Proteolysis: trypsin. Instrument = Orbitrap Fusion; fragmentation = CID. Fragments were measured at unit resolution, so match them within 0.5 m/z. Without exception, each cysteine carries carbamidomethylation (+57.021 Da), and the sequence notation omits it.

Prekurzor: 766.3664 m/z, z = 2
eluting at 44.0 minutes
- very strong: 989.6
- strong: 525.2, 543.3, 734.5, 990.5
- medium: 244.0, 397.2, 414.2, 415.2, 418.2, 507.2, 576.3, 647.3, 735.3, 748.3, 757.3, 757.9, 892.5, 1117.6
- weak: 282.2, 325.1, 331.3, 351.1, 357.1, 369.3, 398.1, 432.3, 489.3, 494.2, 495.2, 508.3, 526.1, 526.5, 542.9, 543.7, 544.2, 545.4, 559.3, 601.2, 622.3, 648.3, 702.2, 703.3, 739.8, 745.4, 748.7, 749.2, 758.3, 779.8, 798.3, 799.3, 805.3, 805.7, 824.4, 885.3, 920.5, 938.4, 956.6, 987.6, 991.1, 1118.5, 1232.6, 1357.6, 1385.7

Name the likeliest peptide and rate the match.
EGLDQPSASASASGVR
Est. probability: 99%

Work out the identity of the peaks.
m/z 282.2: b3-H2O
m/z 331.3: y3
m/z 397.2: b4-H2O
m/z 398.1: b4-H2O 13C
m/z 415.2: b4
m/z 418.2: y4
m/z 489.3: y5
m/z 525.2: b5-H2O
m/z 543.3: b5
m/z 576.3: y6
m/z 622.3: b6-H2O
m/z 647.3: y7
m/z 648.3: y7 13C
m/z 734.5: y8
m/z 735.3: y8 13C
m/z 798.3: b8
m/z 805.3: y9
m/z 892.5: y10
m/z 956.6: b10
m/z 989.6: y11
m/z 990.5: y11 13C
m/z 1117.6: y12
m/z 1118.5: y12 13C
m/z 1232.6: y13
m/z 1357.6: b15
m/z 1385.7: y15-NH3

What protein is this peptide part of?
Sodium/calcium exchanger membrane region domain-containing protein (AB1Y20_000070, A0AB34K4D0), residues 330 to 345.

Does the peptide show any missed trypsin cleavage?
Missed sites: 0.

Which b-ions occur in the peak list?
b4, b5, b8, b10 and b15.

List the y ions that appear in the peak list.
y3, y4, y5, y6, y7, y8, y9, y10, y11, y12 and y13.